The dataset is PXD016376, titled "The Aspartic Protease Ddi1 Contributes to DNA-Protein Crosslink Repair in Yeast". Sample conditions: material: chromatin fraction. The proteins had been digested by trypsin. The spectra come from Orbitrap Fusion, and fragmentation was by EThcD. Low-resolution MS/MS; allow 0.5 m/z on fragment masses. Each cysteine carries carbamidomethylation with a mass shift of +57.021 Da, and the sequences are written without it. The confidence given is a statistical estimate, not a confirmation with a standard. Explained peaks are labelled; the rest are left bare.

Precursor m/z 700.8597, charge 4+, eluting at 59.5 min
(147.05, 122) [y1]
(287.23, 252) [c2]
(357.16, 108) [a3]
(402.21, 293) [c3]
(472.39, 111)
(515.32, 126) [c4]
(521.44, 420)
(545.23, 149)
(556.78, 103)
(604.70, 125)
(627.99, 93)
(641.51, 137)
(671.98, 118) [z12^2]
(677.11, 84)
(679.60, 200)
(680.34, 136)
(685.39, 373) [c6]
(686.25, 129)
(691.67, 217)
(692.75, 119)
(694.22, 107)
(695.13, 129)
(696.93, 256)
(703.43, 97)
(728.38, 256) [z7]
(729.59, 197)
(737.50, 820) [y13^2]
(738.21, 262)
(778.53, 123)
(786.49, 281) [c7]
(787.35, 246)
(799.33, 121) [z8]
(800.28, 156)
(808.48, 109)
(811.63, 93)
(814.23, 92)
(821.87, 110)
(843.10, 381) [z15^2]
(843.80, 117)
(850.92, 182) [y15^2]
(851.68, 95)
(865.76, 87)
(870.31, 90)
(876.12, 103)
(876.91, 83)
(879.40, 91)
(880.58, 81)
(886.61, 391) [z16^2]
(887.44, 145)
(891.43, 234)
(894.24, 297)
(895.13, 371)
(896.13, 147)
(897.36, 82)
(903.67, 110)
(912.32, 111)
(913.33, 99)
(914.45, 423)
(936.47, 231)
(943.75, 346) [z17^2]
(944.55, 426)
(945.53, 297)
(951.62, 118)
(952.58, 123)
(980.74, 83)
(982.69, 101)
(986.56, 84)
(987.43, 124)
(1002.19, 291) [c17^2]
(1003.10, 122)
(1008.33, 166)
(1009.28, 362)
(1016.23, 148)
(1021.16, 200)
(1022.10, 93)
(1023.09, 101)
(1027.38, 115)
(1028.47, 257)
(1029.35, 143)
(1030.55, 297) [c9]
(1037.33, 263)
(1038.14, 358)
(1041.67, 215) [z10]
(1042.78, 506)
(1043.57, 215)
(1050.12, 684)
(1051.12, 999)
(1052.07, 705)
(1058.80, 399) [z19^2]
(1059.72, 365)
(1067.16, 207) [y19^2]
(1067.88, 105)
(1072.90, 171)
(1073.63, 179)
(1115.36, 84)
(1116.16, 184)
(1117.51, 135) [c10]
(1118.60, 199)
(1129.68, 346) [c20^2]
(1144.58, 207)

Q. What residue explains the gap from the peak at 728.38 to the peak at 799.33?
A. The separation is 70.95, consistent with alanine (A) at residue mass 71.04.

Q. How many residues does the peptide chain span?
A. Length: 25 residues.

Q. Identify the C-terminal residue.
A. Lysine (K).

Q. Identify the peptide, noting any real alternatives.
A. LRDLGITEDSQVDWDELAALKPGMK
Estimated probability: 0.99
Runners-up: nothing close

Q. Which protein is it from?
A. DNA-binding protein REB1 (REB1, P21538), residues 740 to 764.

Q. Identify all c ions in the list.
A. c2, c3, c4, c6, c7, c9, c10, c17 and c20.

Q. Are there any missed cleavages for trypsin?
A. Yes, 1: after R2.